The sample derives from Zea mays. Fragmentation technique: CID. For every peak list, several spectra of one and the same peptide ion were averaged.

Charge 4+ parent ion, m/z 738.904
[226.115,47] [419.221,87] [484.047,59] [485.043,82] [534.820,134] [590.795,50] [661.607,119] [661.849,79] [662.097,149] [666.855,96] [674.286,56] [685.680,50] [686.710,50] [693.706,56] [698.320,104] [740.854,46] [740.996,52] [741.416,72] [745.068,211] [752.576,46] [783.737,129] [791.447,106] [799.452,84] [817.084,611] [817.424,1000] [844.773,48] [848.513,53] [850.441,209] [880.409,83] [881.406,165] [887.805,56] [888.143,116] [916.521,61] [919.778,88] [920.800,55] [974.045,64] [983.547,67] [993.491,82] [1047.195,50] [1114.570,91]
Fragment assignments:
419.221	y4
534.820	y10++
745.068	y20+++
791.447	y14++
799.452	y8
817.084	y22+++
817.424	y22+++ isotope
887.805	y24+++
888.143	y24+++ isotope
916.521	y16++
Matches:
  YKLVTDGTENHLVLWDLRPLGLTGNK: fairly high
PTMs: none
Molecular formula: C134H214N36O39
Monoisotopic mass: 2951.5869 Da
Share of listed intensity explained: 51%
Backbone bonds with an ion: 8 of 25